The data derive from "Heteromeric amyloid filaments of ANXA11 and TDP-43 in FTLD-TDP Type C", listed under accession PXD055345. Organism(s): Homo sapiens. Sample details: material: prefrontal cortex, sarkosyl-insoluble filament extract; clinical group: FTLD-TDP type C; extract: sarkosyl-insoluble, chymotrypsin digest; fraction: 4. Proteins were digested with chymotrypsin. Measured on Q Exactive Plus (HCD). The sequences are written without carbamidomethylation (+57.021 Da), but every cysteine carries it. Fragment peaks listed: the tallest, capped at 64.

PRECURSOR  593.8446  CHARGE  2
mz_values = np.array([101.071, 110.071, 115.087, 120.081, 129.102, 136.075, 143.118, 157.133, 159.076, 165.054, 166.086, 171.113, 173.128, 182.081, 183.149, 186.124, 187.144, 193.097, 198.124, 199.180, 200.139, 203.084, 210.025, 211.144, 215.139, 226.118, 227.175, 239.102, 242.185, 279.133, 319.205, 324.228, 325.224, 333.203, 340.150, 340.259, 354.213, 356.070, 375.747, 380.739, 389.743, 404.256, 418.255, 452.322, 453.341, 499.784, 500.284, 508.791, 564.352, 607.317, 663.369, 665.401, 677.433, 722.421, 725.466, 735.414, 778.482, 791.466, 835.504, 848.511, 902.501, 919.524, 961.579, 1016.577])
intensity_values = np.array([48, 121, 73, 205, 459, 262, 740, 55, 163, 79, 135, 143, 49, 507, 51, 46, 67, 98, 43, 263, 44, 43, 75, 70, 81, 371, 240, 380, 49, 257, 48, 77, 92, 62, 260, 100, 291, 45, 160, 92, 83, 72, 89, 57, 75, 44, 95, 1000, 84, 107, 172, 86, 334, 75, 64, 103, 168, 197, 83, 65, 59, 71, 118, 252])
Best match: GIPQKPIITGY
Probability: 0.99
PTMs: none; Matched intensity: 63%; Cleavages seen: 7 of 10; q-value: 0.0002; Source protein: Cell adhesion molecule 3 (CADM3, Q8N126); Protein positions: 128-138; Taxon: Homo sapiens; Measured neutral mass: 1185.675 Da; Order taken from the database: G1-I2, P6-I8
Ion assignments: imm(Q) = 101.071; imm(Y) = 136.075; a2 = 143.118; int. TG = 159.076; b2 = 171.113; y1 = 182.081; int. IP-CO = 183.149; int. IT-CO = 187.144; int. PQ-CO = 198.124; int. II-CO = 199.180; int. IP = 211.144; int. IT = 215.139; int. PQ = 226.118; int. II = 227.175; y2 = 239.102; int. PII = 324.228; y3 = 340.150; int. PQK = 354.213; int. KPII = 452.322; y9-H2O^2+ = 499.784; y9^2+ = 508.791; int. PQKPI = 564.352; y6 = 663.369; int. PQKPII = 677.433; y7 = 791.466; y8-NH3 = 902.501; y8 = 919.524; y9 = 1016.577